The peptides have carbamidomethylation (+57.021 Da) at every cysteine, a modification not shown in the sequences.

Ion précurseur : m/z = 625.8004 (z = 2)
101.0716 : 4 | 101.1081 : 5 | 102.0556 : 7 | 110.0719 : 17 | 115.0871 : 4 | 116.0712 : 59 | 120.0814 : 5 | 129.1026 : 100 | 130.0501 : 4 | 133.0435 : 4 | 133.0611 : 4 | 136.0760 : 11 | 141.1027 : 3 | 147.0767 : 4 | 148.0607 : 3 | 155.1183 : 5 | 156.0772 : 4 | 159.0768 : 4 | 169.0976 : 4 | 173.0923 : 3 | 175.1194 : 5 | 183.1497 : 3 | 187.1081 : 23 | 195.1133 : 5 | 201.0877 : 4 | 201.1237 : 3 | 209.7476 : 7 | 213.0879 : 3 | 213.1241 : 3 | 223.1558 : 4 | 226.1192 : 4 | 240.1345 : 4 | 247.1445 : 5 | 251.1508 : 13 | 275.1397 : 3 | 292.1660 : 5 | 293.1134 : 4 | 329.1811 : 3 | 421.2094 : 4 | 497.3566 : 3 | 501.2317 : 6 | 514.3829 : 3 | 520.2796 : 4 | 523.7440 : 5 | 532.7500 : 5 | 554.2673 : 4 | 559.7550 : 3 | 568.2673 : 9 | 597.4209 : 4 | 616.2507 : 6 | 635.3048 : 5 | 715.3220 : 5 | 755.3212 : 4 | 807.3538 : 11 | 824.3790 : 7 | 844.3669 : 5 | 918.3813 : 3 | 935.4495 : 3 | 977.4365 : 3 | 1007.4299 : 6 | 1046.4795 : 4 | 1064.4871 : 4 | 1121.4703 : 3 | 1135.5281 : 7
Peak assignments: y1 = 116.07, y2 = 187.11, b2 = 292.17, b3 = 421.21, b4 = 520.28, b5 = 635.30, b7 = 807.35, b8 = 935.45, b9 = 1064.49, b9^2 = 532.75, b10 = 1135.53, b10^2 = 568.27, y2-H2O = 169.10, b2-NH3 = 275.14, b9-H2O = 1046.48, b9-H2O^2 = 523.74, b10-NH3^2 = 559.76, a1 = 101.11, internal KEA = 329.18, immonium E = 102.06, immonium Y = 136.08
Plausible peptides:
  KYEVDGDKEAP: 0.99
Precursor error: +2.9 ppm
Explained intensity: 38%
Backbone bonds with an ion: 8 of 10
Observed mass: 1249.586 Da

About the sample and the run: The analysed material came from Macrostomum lignano. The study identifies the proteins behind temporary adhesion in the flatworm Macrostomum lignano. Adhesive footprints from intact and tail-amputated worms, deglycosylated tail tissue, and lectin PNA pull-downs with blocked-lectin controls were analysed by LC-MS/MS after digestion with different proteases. Experimental condition: strain: DV1; material: tail tissue; extract: deglycosylated. The enzyme used for digestion was Lys-N. MS/MS on Q Exactive, fragmentation by HCD.